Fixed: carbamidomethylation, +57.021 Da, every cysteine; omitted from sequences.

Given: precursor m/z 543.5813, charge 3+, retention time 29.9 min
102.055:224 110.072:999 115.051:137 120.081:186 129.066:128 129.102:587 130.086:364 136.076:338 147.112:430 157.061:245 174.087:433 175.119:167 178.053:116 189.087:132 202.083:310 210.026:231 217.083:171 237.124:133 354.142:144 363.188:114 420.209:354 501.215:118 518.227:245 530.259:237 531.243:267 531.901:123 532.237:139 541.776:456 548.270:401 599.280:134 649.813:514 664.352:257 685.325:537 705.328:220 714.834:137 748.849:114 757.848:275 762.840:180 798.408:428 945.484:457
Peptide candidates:
1) NSETDHFLHQGSEK, near certain, 99%
Modified residues: none
Calculated monoisotopic mass: 1627.7227 Da
Precursor error: -0.4 ppm
Explained intensity: 77%
Bond coverage: 12 of 13
Residues the ladder does not order: S12-E13
Annotated peaks: 147.112 y1 | 363.188 y3 | 420.209 y4 | 548.270 y5 | 685.325 y6 | 798.408 y7 | 945.484 y8 | 541.776 y9(2+) | 599.280 y10(2+) | 649.813 y11(2+) | 757.848 y13(2+) | 202.083 b2 | 129.102 y1-18 | 130.086 y1-17 | 530.259 y5-18 | 531.243 y5-17 | 705.328 y12-18(2+) | 748.849 y13-18(2+) | 532.237 b9-18(2+) | 174.087 a2 | 189.087 internal SE-28 | 217.083 internal SE | 354.142 internal TDH | 102.055 immonium E | 110.072 immonium H | 120.081 immonium F

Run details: The sample was digested using trypsin. Fragmentation: HCD; instrument: Q Exactive.